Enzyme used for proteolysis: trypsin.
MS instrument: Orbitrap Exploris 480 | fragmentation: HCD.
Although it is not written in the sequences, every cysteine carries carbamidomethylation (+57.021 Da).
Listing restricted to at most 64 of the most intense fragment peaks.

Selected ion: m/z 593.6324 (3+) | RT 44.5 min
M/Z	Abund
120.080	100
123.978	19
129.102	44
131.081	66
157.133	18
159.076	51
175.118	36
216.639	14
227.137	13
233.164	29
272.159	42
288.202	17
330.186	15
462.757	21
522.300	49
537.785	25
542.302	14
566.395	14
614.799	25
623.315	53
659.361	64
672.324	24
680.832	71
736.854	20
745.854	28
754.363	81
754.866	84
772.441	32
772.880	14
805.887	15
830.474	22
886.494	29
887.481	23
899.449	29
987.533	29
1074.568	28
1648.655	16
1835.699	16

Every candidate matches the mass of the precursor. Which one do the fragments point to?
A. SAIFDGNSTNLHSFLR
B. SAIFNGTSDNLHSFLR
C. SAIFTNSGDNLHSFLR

Choose A, SAIFDGNSTNLHSFLR. Totals of matched b and y ions: 15 for A, 11 for B and 11 for C.

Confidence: 0.99
Peak identities: 120.08 [immonium F]; 131.08 [a2]; 159.08 [b2]; 175.12 [y1]; 272.16 [b3]; 288.20 [y2]; 330.19 [y5++]; 522.30 [y4]; 537.79 [y9++]; 614.80 [y11-NH3++]; 623.32 [y11++]; 659.36 [y5]; 672.32 [y12-NH3++]; 680.83 [y12++]; 745.85 [y13-NH3++]; 754.36 [y13++]; 754.87 [y13++ isotope]; 772.44 [y6]; 886.49 [y7]; 987.53 [y8]; 1074.57 [y9]